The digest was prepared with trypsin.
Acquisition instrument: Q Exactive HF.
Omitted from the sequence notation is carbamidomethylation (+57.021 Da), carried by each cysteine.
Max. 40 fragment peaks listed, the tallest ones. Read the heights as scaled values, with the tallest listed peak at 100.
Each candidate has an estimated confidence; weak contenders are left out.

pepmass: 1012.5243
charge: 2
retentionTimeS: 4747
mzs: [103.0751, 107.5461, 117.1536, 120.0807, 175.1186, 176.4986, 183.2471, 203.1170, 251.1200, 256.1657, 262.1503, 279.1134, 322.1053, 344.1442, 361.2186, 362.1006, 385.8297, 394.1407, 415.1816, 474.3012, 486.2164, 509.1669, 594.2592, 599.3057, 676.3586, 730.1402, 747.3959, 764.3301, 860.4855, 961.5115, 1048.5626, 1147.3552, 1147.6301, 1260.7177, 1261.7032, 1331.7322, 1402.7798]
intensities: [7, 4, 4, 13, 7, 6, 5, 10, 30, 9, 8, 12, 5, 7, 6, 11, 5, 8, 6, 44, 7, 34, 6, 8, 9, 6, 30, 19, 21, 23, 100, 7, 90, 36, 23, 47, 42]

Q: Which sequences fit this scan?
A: FMDDIAALVSTIASDIVSR
Confidence in the match: high
Competing matches: none found

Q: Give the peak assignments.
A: 175.1186 = y1, 262.1503 = y2, 361.2186 = y3, 474.3012 = y4, 676.3586 = y6, 747.3959 = y7, 860.4855 = y8, 1048.5626 = y10, 1147.6301 = y11, 1260.7177 = y12, 1331.7322 = y13, 1402.7798 = y14, 279.1134 = b2, 394.1407 = b3, 509.1669 = b4, 764.3301 = b7, 251.1200 = a2, 256.1657 = int IAA, 344.1442 = int DDI, 362.1006 = int MDD, 415.1816 = int DDIA, 120.0807 = immonium F